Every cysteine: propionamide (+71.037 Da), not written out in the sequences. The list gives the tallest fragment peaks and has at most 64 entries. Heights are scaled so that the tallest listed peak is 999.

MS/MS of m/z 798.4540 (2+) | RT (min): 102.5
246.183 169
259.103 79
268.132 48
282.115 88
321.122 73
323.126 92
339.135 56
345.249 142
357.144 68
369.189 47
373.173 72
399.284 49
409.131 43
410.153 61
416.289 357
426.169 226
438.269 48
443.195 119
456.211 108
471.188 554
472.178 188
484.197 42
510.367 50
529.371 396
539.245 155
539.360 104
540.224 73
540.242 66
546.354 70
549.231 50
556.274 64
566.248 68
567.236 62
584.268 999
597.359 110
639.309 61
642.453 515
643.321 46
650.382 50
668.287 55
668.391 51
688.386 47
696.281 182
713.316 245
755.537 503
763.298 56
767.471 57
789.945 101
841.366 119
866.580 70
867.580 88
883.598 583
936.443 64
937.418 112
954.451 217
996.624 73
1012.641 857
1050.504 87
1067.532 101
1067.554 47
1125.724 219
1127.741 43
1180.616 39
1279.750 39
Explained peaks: 584.268 (b6) | 1012.641 (y9) | 883.598 (y8) | 471.188 (b5) | 642.453 (y6) | 755.537 (y7) | 529.371 (y5) | 416.289 (y4) | 713.316 (b7) | 1125.724 (y10) | 954.451 (b9) | 696.281 (b7-NH3) | 246.183 (y2) | 345.249 (y3) | 841.366 (b8) | 937.418 (b9-NH3) | 789.945 (precursor-NH3++) | 1067.532 (b10) | 1050.504 (b10-NH3) | 259.103 (int. SGN) | 866.580 (y8-NH3) | 357.144 (b4) | 566.248 (b6-H2O) | 556.274 (a6) | 936.443 (b9-H2O) | 567.236 (b6-NH3) | 339.135 (b4-H2O) | 1180.616 (b11) | 1279.750 (y12-NH3)
Candidate peptides: {"(pyro)-ETSGNLEQLLLAVVK": "70%", "another sequence or form": "30%"}

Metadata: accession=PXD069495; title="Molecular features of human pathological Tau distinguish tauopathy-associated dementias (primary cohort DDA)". The biological material was derived from Homo sapiens. Sample conditions: material: cerebral cortex; clinical group: chronic traumatic encephalopathy; extract: sarkosyl-insoluble fraction. The enzyme used for digestion was trypsin. Measured on timsTOF Pro.